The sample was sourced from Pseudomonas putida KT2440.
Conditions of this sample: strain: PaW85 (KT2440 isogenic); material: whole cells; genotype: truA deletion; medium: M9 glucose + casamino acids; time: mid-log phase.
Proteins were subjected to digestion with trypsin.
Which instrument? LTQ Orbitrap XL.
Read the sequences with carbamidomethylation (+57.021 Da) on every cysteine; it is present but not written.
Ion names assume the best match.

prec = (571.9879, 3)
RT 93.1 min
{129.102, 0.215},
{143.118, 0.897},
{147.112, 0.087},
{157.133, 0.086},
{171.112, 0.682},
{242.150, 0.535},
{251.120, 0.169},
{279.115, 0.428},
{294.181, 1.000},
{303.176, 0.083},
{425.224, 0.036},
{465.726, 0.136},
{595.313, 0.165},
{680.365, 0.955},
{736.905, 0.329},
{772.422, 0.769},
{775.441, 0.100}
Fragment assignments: 143.12 (a2), 171.11 (b2), 242.15 (b3), 303.18 (y2), 595.31 (y10²⁺), 680.37 (y12²⁺), 736.91 (y13²⁺), 772.42 (y14²⁺), 775.44 (y6)
Putative peptide: AVALGIEDAVSKKEQR, probability 0.90
Mods: none | Elemental formula: C73H128N22O25 | Precursor mass error: -0.1 ppm | Species: Pseudomonas putida